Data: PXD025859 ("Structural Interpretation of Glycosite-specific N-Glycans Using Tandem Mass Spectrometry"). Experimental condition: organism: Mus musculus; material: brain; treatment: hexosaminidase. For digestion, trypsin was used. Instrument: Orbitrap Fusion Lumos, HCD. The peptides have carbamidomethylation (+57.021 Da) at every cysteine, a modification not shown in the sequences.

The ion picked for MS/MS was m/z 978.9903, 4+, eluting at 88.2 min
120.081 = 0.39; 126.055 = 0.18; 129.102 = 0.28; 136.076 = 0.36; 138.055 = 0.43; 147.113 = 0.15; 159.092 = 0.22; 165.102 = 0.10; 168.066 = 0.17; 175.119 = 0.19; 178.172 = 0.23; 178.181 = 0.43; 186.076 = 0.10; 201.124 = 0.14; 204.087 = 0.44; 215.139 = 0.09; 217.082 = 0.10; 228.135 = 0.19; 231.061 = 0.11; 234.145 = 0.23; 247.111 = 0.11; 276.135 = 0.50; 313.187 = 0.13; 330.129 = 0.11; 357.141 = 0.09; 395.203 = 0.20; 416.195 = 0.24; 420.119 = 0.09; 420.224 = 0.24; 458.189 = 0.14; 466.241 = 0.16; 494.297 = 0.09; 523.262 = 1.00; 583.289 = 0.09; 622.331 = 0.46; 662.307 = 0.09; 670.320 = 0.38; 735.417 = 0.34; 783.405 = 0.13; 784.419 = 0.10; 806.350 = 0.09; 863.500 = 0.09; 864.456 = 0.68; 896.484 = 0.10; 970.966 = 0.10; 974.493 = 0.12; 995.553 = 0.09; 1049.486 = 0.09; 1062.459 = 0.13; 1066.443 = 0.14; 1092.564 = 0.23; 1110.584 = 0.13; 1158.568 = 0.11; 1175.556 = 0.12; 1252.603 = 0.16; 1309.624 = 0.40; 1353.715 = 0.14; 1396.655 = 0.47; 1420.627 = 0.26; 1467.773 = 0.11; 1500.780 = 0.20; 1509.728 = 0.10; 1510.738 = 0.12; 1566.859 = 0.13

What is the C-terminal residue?
Arginine [R].

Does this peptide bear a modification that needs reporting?
No reportable modification.

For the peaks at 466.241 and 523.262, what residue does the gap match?
Gap: 57.021 | Match: glycine (G) | Residue mass: 57.021

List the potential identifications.
FQLSEGPSKPSPLVVQFTSEGSTLSGCDIELVGAGYR
Posterior probability: 99%

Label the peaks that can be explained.
120.08  Imm-F
136.08  Imm-Y
175.12  y1
201.12  int. LS
215.14  int. TL
217.08  int. SE
228.14  int. VQ
276.14  b2
313.19  int. PSK
395.20  y3
420.12  int. SGCD
466.24  y4
494.30  int. PSPLV
523.26  y5
622.33  y6
662.31  b6
735.42  y7
864.46  y8
974.49  b9
1092.56  y10
1158.57  b11
1252.60  y11
1309.62  y12
1396.66  y13
1467.77  b14
1509.73  y14
1510.74  y14 13C
1566.86  b15
Another precursor seems to contribute: DDVQFDKDVLISYWSK (2+, m/z 979.49): y1 147.11, b2 231.06, y2 234.15, b3 330.13, y3 420.22, b4 458.19, y4 583.29, y5 670.32, y6 783.41, y7 896.48, y8 995.55, y9 1110.58, b10 1175.56, y12 1500.78